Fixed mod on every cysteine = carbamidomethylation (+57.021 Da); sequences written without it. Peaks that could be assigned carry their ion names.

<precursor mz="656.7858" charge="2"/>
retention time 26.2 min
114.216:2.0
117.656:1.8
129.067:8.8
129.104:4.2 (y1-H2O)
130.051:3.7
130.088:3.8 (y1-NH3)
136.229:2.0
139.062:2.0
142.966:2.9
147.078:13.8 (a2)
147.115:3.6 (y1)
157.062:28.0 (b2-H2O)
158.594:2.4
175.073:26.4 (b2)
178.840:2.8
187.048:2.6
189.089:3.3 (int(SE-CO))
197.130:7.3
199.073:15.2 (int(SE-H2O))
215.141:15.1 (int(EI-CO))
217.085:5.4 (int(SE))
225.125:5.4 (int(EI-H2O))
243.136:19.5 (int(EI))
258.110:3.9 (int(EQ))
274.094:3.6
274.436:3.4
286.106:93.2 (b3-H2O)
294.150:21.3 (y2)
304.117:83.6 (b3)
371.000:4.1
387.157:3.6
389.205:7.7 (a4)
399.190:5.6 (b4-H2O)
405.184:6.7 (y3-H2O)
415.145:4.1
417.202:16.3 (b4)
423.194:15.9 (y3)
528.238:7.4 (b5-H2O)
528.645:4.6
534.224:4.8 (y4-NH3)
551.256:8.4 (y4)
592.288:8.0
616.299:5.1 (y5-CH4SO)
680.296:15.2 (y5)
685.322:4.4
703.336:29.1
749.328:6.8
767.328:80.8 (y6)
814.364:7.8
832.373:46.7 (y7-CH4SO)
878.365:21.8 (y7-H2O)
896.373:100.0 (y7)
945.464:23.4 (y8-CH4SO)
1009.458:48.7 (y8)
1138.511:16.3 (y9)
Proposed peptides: {"SSEIESEQEM[Oxidation]K": "confident, 99%"}
Modifications: oxidation on M10; Bond coverage: 9 of 10; Species: Homo sapiens; Neutral mass: 1311.557 Da

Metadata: The biological material was derived from Homo sapiens. MS2 fragmentation method: HCD.